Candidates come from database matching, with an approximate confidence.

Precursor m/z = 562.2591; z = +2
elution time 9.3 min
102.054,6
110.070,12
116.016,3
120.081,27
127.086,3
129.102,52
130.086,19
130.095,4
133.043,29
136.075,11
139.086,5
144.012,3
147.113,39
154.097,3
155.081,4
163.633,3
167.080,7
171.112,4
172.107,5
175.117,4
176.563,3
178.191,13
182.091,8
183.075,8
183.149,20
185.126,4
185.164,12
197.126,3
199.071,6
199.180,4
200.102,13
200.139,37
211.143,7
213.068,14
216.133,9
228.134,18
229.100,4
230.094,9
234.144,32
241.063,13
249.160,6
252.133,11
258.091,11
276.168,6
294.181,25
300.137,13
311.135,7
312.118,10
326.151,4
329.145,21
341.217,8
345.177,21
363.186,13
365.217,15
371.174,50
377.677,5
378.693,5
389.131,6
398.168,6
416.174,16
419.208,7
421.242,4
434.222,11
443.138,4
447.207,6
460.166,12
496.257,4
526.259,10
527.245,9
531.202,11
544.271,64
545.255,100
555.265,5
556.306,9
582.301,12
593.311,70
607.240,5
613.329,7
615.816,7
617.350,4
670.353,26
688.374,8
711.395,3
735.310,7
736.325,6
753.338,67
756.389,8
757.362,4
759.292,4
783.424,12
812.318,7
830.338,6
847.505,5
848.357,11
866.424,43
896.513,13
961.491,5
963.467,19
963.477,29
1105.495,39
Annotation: {"147.11": "y1", "294.18": "y2", "365.22": "y3", "496.26": "y4", "593.31": "y5", "753.34": "y6", "866.42": "y7", "963.48": "y8", "258.09": "b2", "371.17": "b3", "531.20": "b4", "759.29": "b6", "830.34": "b7", "129.10": "y1-H2O", "130.09": "y1-NH3", "276.17": "y2-H2O", "812.32": "b7-H2O", "133.04": "a1", "230.09": "a2", "300.14": "int PMA", "389.13": "int C[Carbamidomethyl]PM", "447.21": "int PMAF", "460.17": "int C[Carbamidomethyl]PMA", "120.08": "Imm-F"}
Ranked matches: {"C[Carbamidomethyl]PIC[Carbamidomethyl]PMAFK": "99%"}
PTMs: carbamidomethylation on C1 and carbamidomethylation on C4
Formula: C49H78N12O12S3
Calculated monoisotopic mass: 1122.5024 Da
Matched intensity: 39%
Bond coverage: 8 of 8
Observed mass: 1122.504 Da
Stretches of unproven order: none

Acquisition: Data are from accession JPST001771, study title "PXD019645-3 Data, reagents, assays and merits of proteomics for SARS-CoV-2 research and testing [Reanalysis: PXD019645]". Digestion protease: trypsin. What were the spectra measured on? Orbitrap Fusion Lumos.